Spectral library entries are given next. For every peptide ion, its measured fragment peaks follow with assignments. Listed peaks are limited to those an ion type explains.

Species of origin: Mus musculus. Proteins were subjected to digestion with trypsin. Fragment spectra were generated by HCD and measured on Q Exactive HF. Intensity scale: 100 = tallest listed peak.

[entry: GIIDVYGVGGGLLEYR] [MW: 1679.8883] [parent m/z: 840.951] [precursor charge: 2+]
136.076, 45 <Imm-Y>
143.118, 68 <a(2)>
171.113, 42 <b(2)>
175.119, 37 <y(1)>
187.107, 19 <internal DV-CO>
201.123, 18 <internal ID-CO>
215.103, 21 <internal DV>
228.134, 10 <internal GGL>
229.118, 18 <internal ID>
284.197, 21 <b(3)>
328.187, 17 <internal IDV>
338.182, 45 <y(2)>
399.224, 39 <b(4)>
435.185, 14 <internal DVYG>
467.223, 12 <y(3)>
498.288, 10 <b(5)>
750.411, 8 <y(6)>
807.438, 25 <y(7)>
864.456, 100 <y(8)>
963.532, 18 <y(9)>
1020.547, 93 <y(10)>
1183.609, 84 <y(11)>
1282.679, 11 <y(12)>
1397.711, 15 <y(13)>
END
Estimated confidence: firm, 99%

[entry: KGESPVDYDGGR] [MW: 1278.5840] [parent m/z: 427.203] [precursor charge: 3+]
136.076, 83 <Imm-Y>
158.092, 12 <y(1)-NH3>
169.134, 8 <internal PV-CO>
173.056, 10 <internal DG>
175.119, 38 <y(1)>
186.124, 9 <b(2)>
197.129, 10 <internal PV>
251.102, 26 <internal DY-CO>
272.137, 10 <y(3)-NH3>
279.096, 7 <internal DY>
289.162, 100 <y(3)>
312.155, 7 <internal PVD>
315.167, 8 <b(3)>
384.189, 37 <b(4)-H2O>
402.199, 47 <b(4)>
404.189, 49 <y(4)>
499.250, 18 <b(5)>
567.253, 27 <y(5)>
598.323, 9 <b(6)>
682.280, 32 <y(6)>
713.345, 22 <b(7)>
END
Estimated confidence: firm, 99%

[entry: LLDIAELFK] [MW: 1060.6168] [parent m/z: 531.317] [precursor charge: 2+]
120.081, 58 <Imm-F>
129.102, 21 <y(1)-H2O>
130.086, 12 <y(1)-NH3>
147.112, 12 <y(1)>
157.133, 8 <internal IA-CO>
185.128, 6 <internal IA>
199.180, 100 <a(2)>
201.087, 17 <internal AE>
201.123, 29 <internal LD-CO>
215.139, 7 <internal EL-CO>
227.175, 20 <b(2)>
229.117, 18 <internal LD>
243.134, 7 <internal EL>
294.181, 23 <y(2)>
300.155, 15 <internal DIA>
314.170, 21 <internal IAE>
342.203, 18 <b(3)>
407.266, 18 <y(3)>
429.198, 30 <internal DIAE>
536.305, 8 <y(4)>
607.343, 19 <y(5)>
720.425, 13 <y(6)>
835.452, 44 <y(7)>
END
Estimated confidence: firm, 99%

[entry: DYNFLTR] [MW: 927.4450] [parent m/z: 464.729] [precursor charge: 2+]
120.081, 76 <Imm-F>
136.076, 78 <Imm-Y>
158.092, 8 <y(1)-NH3>
175.119, 43 <y(1)>
251.103, 100 <a(2)>
259.140, 7 <y(2)-NH3>
276.167, 19 <y(2)>
279.097, 9 <b(2)>
389.253, 17 <y(3)>
536.320, 23 <y(4)>
633.337, 16 <y(5)-NH3>
650.362, 47 <y(5)>
END
Estimated confidence: firm, 99%